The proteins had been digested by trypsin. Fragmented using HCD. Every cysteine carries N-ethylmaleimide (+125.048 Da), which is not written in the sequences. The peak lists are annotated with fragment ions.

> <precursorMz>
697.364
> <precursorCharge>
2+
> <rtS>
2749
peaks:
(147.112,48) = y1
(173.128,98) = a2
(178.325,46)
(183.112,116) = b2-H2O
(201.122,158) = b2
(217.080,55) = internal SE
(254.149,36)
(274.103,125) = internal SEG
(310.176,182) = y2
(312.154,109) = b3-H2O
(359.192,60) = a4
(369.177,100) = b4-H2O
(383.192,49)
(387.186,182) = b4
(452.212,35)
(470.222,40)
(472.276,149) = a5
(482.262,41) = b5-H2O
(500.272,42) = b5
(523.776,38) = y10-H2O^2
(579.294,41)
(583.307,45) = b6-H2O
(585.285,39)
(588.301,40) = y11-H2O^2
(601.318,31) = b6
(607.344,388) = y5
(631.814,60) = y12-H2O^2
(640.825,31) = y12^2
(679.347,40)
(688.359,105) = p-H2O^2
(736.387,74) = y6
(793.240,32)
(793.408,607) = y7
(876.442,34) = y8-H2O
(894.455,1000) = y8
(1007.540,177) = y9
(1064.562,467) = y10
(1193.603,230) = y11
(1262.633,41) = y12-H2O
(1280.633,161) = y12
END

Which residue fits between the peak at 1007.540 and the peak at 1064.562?
The observed gap, 57.022, agrees with the residue mass of glycine (G), 57.021.

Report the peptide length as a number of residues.
13 residues.

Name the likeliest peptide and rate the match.
- LSEGLTGEPTVYK | 0.99